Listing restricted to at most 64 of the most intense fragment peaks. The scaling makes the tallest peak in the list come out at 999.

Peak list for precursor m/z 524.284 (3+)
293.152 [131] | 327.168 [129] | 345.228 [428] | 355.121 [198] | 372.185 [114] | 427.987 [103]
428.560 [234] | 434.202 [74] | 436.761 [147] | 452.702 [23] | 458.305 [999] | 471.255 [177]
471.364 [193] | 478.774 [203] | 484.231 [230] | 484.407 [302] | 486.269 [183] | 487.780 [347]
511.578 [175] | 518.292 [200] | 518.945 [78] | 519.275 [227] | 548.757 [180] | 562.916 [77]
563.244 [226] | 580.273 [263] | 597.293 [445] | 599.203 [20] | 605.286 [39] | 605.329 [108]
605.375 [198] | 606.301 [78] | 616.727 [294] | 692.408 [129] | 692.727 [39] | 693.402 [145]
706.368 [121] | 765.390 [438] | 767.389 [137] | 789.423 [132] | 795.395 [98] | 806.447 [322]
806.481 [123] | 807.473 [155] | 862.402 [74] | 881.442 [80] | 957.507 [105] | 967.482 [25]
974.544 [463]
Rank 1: KENPQPANSFLLGR (prob. 99%)
Elemental formula: C69H111N21O21
Theoretical neutral mass: 1569.8263 Da
Matched intensity: 51%
Cleavages seen: 7 of 13
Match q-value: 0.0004
Protein's organism: Chlamydomonas reinhardtii
Observed mass: 1569.830 Da
Peak annotations: 345.228 = y3 | 372.185 = b3 | 458.305 = y4 | 478.774 = y9-18^2 | 487.780 = y9^2 | 548.757 = b10-17^2 | 580.273 = b5-17 | 597.293 = b5 | 605.375 = y5 | 692.408 = y6 | 765.390 = b7 | 789.423 = y7-17 | 806.447 = y7 | 862.402 = b8-17 | 957.507 = y9-17 | 974.544 = y9

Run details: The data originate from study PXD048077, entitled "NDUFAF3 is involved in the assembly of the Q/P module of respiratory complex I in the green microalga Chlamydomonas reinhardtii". The sample comes from Chlamydomonas reinhardtii. Sample conditions: material: purified mitochondria; extract: immunoprecipitation eluate. The protease used was trypsin. Which instrument? Q Exactive.